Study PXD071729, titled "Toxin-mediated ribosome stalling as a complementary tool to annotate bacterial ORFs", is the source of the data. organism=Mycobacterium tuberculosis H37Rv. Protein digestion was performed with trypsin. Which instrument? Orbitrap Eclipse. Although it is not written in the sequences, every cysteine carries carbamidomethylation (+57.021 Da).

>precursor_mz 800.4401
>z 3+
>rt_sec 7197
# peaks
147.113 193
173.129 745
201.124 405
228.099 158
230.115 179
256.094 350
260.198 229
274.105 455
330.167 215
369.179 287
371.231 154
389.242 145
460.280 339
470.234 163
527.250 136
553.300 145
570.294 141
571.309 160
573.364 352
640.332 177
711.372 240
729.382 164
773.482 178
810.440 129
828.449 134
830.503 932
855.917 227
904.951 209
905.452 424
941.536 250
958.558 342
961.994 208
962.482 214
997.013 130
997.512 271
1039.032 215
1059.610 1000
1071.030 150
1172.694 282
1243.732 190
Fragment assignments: 147.113 [y1], 173.129 [TV-28 internal], 201.124 [TV internal], 230.115 [TQ internal], 256.094 [b3-18], 260.198 [y2], 274.105 [b3], 369.179 [b4-18], 371.231 [y3-18], 389.242 [y3], 460.280 [y4], 527.250 [b6-18], 573.364 [y5], 640.332 [b7-18], 711.372 [b8-18], 729.382 [b8], 773.482 [y7], 810.440 [b9-18], 828.449 [b9], 830.503 [y8], 941.536 [y9-17], 958.558 [y9], 1059.610 [y10], 1172.694 [y11], 1243.732 [y12]
Likeliest peptide: DGTITGLAVEAGAAITQGTVLAEIK
Estimated probability: 99%
Mods: none
Mass error: +1.2 ppm
Matched intensity: 72%
Source protein: Biotin-dependent acyl-coenzyme A carboxylase alpha3 subunit (accA3, P96890)
Position in protein: 576-600
Precursor neutral mass: 2398.298 Da
Stretches of unproven order: D1-T3, I4-A8, E10-A13, T19-V20